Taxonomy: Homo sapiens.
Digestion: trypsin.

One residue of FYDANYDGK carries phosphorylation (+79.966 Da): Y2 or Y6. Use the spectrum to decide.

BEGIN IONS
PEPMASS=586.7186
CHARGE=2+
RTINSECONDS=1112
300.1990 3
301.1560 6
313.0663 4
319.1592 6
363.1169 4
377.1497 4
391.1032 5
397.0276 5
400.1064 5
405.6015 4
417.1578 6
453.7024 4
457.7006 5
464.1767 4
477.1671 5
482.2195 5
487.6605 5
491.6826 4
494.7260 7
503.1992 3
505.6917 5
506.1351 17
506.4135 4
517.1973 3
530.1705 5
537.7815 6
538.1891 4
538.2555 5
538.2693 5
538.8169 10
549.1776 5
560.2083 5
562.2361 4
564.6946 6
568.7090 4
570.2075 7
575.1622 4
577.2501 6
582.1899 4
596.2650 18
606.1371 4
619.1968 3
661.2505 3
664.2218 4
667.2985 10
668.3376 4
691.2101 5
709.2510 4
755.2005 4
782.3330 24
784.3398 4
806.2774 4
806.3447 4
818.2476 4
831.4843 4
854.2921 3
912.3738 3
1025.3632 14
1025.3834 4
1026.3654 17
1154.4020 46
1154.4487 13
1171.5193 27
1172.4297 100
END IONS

Y2 accounts for b3 at 506.1351, y5 at 596.2650 and y7 at 782.3330, which Y6 cannot do. Y2 bears the modification, and the peptide is FY(ph)DANYDGK.

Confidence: 99%
Annotation:
| m/z | ion |
|---|---|
| 301.1560 | y3-H2O |
| 319.1592 | y3 |
| 363.1169 | a2 |
| 391.1032 | b2 |
| 464.1767 | int. DANY |
| 482.2195 | y4 |
| 506.1351 | b3 |
| 596.2650 | y5 |
| 667.2985 | y6 |
| 691.2101 | b5 |
| 782.3330 | y7 |
| 854.2921 | b6 |
| 1025.3632 | y8 |
| 1026.3654 | y8 isotope |
| 1172.4297 | parent |